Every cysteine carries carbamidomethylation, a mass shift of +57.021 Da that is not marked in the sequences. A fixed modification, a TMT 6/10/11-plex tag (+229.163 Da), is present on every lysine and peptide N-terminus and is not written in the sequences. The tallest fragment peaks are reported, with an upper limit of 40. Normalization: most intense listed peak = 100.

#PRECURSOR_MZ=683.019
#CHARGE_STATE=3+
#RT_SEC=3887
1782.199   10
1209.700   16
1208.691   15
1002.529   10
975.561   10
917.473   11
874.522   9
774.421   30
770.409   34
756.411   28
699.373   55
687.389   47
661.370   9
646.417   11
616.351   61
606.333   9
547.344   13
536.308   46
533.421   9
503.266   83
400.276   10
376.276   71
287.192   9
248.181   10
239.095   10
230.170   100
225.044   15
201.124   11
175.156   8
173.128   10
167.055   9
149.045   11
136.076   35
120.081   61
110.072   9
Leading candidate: TGDIASLDQFAYCK
Certainty: 99%
Modified residues: only the fixed ones
Molecular formula: C85[13C]8H145N19[15N]2O28S
Monoisotopic mass: 2046.0498 Da
Source protein: Medium-chain acyl-CoA ligase ACSF2, mitochondrial (acsf2, Q0P4F7)
Protein positions: 482-495
Organism: Danio rerio
Order not shown by the fragments: T1-D3, L7-D8
Annotated peaks: Imm-F at 120.081, Imm-Y at 136.076, int SL-CO at 173.128, int SL at 201.124, whole tag at 230.170, y1 at 376.276, b3 at 503.266, y2 at 536.308, b4 at 616.351, b5 at 687.389, y3 at 699.373, b6-H2O at 756.411, y4 at 770.409, b6 at 774.421, y5 at 917.473, b8 at 1002.529

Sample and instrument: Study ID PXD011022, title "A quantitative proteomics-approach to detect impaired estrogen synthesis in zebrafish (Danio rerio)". The specimen is from Danio rerio. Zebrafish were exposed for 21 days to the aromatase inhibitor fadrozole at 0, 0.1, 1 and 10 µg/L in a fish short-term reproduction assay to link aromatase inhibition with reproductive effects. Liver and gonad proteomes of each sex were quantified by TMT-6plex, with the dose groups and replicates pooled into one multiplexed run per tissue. The sample: material: liver; time: 21 days exposure. Digested with trypsin. The data come from Q Exactive.